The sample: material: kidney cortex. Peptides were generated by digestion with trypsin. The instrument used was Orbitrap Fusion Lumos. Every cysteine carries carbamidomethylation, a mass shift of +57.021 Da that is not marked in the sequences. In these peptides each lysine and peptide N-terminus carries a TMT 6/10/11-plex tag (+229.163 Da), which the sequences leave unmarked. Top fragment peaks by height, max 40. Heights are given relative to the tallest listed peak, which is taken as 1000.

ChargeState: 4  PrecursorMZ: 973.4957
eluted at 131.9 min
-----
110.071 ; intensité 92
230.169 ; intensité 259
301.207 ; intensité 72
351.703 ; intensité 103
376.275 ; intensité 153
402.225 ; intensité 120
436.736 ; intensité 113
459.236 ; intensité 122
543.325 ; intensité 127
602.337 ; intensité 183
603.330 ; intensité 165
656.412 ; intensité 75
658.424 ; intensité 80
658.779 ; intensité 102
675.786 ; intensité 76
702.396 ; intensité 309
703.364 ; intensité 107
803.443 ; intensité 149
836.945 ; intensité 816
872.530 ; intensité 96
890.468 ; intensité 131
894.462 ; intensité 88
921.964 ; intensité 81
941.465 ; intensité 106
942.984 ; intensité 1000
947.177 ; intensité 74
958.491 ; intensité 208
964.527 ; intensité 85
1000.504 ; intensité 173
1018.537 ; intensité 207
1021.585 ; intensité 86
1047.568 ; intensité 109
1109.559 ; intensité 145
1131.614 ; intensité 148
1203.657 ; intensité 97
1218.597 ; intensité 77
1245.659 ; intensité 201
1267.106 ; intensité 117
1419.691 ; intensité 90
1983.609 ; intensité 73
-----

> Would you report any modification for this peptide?
The answer is no.

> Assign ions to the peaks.
* 942.984 = y15 2+
* 836.945 = y13 2+
* 702.396 = b5
* 230.169 = tag ion
* 1018.537 = b8
* 1245.659 = b10
* 602.337 = y8 2+
* 1000.504 = y16 2+
* 603.330 = b4
* 376.275 = y1
* 803.443 = b6
* 1131.614 = b9
* 1109.559 = y18 2+
* 890.468 = b7
* 1267.106 = y21 2+
* 1047.568 = y7
* 703.364 = y10 2+
* 1203.657 = y8
* 894.462 = y14 2+

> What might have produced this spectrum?
1. GSTQVTSQLNIGEEAFDPDGPISDRPMSNLEK, probability 99%

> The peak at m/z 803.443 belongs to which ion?
Peak at m/z 803.443, assigned b6: the first 6 residues (GSTQVT), charge 1+.